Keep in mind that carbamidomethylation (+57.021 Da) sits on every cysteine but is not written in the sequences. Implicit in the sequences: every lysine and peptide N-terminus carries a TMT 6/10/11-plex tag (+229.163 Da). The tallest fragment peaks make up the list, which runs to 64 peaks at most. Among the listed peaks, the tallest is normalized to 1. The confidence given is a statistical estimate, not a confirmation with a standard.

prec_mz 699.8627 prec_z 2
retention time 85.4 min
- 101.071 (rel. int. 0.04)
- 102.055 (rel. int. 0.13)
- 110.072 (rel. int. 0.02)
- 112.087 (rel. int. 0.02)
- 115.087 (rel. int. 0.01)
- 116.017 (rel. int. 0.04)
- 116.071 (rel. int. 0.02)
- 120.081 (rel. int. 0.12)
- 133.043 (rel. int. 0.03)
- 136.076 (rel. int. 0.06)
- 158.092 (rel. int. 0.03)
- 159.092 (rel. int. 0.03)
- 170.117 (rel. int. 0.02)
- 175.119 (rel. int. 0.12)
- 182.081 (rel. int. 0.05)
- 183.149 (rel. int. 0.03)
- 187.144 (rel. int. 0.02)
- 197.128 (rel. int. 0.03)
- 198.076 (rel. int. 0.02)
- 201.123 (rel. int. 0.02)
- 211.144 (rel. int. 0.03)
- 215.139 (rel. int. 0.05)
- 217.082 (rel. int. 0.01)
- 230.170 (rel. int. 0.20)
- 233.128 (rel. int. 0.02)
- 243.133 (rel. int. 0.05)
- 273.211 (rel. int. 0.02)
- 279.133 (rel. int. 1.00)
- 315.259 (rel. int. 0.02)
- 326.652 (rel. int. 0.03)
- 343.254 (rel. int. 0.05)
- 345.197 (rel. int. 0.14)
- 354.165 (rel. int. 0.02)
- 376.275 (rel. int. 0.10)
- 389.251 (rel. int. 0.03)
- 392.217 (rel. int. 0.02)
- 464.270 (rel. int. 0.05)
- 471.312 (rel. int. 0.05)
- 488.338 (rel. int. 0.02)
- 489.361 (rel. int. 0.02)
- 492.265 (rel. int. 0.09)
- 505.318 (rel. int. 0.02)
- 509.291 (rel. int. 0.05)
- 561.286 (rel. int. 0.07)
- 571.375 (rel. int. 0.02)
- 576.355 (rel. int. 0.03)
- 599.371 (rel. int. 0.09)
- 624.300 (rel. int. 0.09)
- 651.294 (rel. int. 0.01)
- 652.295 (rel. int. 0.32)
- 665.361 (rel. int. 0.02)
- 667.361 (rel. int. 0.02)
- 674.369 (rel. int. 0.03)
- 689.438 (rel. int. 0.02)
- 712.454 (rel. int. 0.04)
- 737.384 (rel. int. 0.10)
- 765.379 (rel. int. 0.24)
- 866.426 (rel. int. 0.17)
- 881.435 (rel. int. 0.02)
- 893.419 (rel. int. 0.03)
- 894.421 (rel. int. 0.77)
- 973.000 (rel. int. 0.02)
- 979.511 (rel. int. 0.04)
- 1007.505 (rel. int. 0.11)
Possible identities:
1) DFCLEILPY, probability 99%
Modifications: only the fixed ones
Elemental formula: C63[13C]4H100N11[15N]O18S
Backbone bonds with an ion: 8 of 8
Protein: Sushi domain-containing protein 2 (SUSD2, Q9UGT4)
Location: 60-68
Cleavage: one end was not made by the enzyme
Residues the ladder does not order: none
Peak identities:
- E immonium, 102.055
- F immonium, 120.081
- C(cam) immonium, 133.043
- Y immonium, 136.076
- y1, 182.081
- int. LP-28, 183.149
- int. LP, 211.144
- int. LE-28, 215.139
- intact tag, 230.170
- int. LE, 243.133
- y2, 279.133
- b1, 345.197
- y3, 392.217
- a2, 464.270
- b2, 492.265
- a3, 624.300
- b3, 652.295
- a4, 737.384
- b4, 765.379
- a5, 866.426
- b5, 894.421
- a6, 979.511
- b6, 1007.505

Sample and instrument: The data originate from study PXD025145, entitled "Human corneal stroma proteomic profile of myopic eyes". Sample organism: Homo sapiens. Cross-sectional case-control study comparing the corneal stroma proteome of eyes with low versus high myopia, using lenticules removed during small incision lenticule extraction surgery. Nine eyes per group were pooled into three mixtures per group, labelled with TMT and analysed together in one multiplex split into fractions; key proteins were validated by PRM. Experimental condition: run type: fraction series; material: corneal stroma tissue (surgical lenticule); clinical group: myopia; tmt channels: low myopia (3 pools) and high myopia (3 pools); fraction: fraction 5. The peptides come from proteins digested with trypsin. Acquisition: HCD on Q Exactive.